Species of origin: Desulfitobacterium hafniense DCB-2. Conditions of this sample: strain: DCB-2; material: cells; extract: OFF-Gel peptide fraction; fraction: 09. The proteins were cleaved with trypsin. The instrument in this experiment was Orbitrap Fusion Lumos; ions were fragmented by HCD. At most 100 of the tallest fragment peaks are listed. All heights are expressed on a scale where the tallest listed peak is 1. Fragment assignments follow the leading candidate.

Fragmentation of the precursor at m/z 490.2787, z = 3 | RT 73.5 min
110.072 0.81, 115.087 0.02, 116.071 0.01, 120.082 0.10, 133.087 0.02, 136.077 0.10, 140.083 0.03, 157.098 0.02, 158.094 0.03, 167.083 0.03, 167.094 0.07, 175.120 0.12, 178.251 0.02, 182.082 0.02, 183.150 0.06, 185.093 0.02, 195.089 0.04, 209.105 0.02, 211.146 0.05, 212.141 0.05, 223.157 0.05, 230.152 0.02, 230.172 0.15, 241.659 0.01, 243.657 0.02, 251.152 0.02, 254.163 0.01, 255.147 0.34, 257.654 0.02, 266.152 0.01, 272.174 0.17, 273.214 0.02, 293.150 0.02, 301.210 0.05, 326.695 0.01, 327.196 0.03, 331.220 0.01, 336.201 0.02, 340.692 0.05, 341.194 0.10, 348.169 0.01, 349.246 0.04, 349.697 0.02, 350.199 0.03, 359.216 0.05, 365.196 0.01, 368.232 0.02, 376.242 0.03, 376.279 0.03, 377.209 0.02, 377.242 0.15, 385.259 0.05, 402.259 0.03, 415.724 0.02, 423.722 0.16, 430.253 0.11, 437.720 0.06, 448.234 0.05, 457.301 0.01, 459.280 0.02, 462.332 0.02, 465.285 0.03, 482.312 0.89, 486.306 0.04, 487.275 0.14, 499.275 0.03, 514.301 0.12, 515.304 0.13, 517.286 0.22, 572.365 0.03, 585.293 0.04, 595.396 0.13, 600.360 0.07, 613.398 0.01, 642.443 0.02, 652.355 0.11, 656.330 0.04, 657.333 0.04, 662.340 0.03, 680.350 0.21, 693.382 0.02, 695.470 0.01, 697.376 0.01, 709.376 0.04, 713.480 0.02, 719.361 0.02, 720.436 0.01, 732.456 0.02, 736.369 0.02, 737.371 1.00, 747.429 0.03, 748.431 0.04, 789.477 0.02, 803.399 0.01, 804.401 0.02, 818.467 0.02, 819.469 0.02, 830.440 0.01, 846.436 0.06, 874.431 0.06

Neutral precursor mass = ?
1467.814 Da = 3 × (m/z − 1.00728).

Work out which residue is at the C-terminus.
R (arginine).

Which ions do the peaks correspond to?
y1 +R 175.120; y2 +P 272.174; y3 +L 385.259; y4 +P 482.312; y4^2+ 241.659; y5 +I 595.396; y6 +H 732.456; y7 +G 789.477; b1 +[+229.1629]-A 301.210; b2 +E 430.253; b3 +S 517.286; b4 +Y 680.350; b5 +G 737.371; b6 +H 874.431; b6^2+ 437.720; y1-17 158.094; y2-18 254.163; y2-17 255.147; y3-17 368.232; y4-17 465.285; b3-18 499.275; b4-18 662.340; b5-18 719.361; a1 273.214; a2 402.259; a4 652.355; a5 709.376; a6 846.436; int GH-28 167.094; int IP-28 183.150; int GH 195.089; int IP 211.146; int HI-28 223.157; int HI 251.152; immonium H 110.072; immonium Y 136.077; whole tag 230.172

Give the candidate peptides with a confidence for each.
[+229.1629]-AESYGHIPLPR [99%]